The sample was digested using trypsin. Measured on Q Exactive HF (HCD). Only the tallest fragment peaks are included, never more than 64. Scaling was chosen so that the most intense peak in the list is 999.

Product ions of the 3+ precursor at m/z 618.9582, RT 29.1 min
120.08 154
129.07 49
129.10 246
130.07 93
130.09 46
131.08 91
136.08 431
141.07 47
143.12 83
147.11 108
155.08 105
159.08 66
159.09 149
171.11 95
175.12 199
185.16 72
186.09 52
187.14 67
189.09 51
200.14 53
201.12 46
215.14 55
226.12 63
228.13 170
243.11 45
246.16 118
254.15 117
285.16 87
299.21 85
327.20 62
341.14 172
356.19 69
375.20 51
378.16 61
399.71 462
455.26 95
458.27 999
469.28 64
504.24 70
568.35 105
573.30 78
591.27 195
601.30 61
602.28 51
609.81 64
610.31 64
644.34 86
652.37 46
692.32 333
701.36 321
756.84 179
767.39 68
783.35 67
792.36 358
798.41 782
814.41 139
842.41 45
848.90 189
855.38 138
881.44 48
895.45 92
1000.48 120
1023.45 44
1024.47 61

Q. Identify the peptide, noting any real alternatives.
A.
- GTLAGREEWYTSEEAR, very strong

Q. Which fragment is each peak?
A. 175.12 [y1], 246.16 [y2], 375.20 [y3], 504.24 [y4], 591.27 [y5], 692.32 [y6], 855.38 [y7], 756.84 [y12^2], 792.36 [y13^2], 848.90 [y14^2], 159.08 [b2], 814.41 [b8], 1000.48 [b9], 1023.45 [y8-H2O], 783.35 [y13-H2O^2], 141.07 [b2-H2O], 254.15 [b3-H2O], 131.08 [a2], 136.08 [Imm-Y], 159.09 [Imm-W]

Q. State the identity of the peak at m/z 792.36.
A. What appears at m/z 792.36 is y13^2, namely the last 13 residues (AGREEWYTSEEAR), charge 2+.

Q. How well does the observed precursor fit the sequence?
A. From the calculated m/z, 618.9587, an error of -0.9 ppm follows.

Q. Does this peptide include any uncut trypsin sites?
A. The enzyme failed to cut after R6, giving a count of 1.